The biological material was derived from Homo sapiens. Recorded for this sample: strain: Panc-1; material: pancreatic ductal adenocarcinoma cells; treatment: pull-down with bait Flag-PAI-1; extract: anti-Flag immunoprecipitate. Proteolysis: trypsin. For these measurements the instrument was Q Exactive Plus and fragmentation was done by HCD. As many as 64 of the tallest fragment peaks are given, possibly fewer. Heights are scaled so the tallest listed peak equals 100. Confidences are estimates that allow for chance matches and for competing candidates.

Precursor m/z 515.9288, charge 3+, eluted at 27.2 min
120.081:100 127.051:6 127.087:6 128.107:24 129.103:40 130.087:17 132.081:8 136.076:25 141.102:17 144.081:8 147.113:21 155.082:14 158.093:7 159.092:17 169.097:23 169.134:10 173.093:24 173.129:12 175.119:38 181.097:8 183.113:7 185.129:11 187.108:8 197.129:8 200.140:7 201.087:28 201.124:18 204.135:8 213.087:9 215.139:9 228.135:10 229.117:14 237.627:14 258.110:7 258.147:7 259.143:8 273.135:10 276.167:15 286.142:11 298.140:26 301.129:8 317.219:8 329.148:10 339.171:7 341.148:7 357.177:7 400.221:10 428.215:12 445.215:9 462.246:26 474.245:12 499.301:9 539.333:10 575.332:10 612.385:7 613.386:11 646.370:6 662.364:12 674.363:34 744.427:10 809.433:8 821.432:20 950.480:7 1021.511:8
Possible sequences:
1. (+26.02)-GEAGVPAEFSIWTR - 85%
Precursor error: +1.4 ppm
Neutral mass: 1544.765 Da
Residues the ladder does not order: G1-E2, A3-G4, V5-E8
Labelled peaks:
120.081 100 imm(F)
127.051 6 none
127.087 6 none
128.107 24 none
129.103 40 none
130.087 17 none
132.081 8 none
136.076 25 none
141.102 17 none
144.081 8 none
147.113 21 none
155.082 14 none
158.093 7 y1-NH3
159.092 17 imm(W)
169.097 23 none
169.134 10 none
173.093 24 none
173.129 12 none
175.119 38 y1
181.097 8 none
183.113 7 none
185.129 11 none
187.108 8 none
197.129 8 none
200.140 7 none
201.087 28 none
201.124 18 none
204.135 8 none
213.087 9 b2
215.139 9 none
228.135 10 AGV internal
229.117 14 none
237.627 14 none
258.110 7 EAG internal
258.147 7 none
259.143 8 y2-NH3
273.135 10 none
276.167 15 y2
286.142 11 none
298.140 26 PAE internal
301.129 8 none
317.219 8 none
329.148 10 none
339.171 7 none
341.148 7 b4
357.177 7 EAGV internal
400.221 10 none
428.215 12 none
445.215 9 none
462.246 26 y3
474.245 12 none
499.301 9 none
539.333 10 none
575.332 10 y4
612.385 7 none
613.386 11 none
646.370 6 none
662.364 12 y5
674.363 34 none
744.427 10 none
809.433 8 y6
821.432 20 none
950.480 7 none
1021.511 8 none